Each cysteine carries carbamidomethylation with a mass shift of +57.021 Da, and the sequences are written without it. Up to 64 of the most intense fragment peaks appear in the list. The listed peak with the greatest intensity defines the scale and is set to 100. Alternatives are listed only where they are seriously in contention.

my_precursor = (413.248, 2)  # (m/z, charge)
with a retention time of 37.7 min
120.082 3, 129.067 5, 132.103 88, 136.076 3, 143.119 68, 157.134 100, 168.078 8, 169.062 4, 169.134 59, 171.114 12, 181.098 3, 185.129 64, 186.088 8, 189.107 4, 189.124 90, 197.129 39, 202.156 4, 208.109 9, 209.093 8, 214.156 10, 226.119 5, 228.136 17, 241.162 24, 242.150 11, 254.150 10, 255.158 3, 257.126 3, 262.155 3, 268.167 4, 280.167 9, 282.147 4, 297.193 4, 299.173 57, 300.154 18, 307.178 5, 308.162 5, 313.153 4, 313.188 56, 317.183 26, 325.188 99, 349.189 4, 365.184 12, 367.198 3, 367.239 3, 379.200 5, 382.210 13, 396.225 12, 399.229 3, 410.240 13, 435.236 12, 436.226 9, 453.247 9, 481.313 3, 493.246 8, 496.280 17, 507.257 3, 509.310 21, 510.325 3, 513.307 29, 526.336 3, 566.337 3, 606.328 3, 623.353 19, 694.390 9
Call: ALQPVQGL
Certainty: 0.99
Competing matches: none
Mods: none
Elemental formula: C37H64N10O11
Monoisotopic mass: 824.4756 Da
Intensity explained: 75%
Organism: Homo sapiens
Residues whose order the peaks leave open: A1-L2
Fragment ions: {"y(1)": 132.103, "a(2)": 157.134, "internal-PV-28": 169.134, "y(2)-18": 171.114, "b(2)": 185.129, "internal-QG": 186.088, "y(2)": 189.124, "internal-PV": 197.129, "internal-LQ-28": 214.156, "internal-QP": 226.119, "internal-VQ": 228.136, "internal-LQ": 242.150, "y(3)-18": 299.173, "y(3)-17": 300.154, "b(3)": 313.188, "y(3)": 317.183, "internal-QPV": 325.188, "internal-PVQG": 382.210, "y(4)-17": 399.229, "b(4)": 410.240, "internal-QPVQ": 453.247, "a(5)": 481.313, "y(5)-17": 496.280, "b(5)": 509.310, "y(5)": 513.307, "b(7)": 694.390}

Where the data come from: The sample was sourced from Homo sapiens. Fragmentation method: HCD.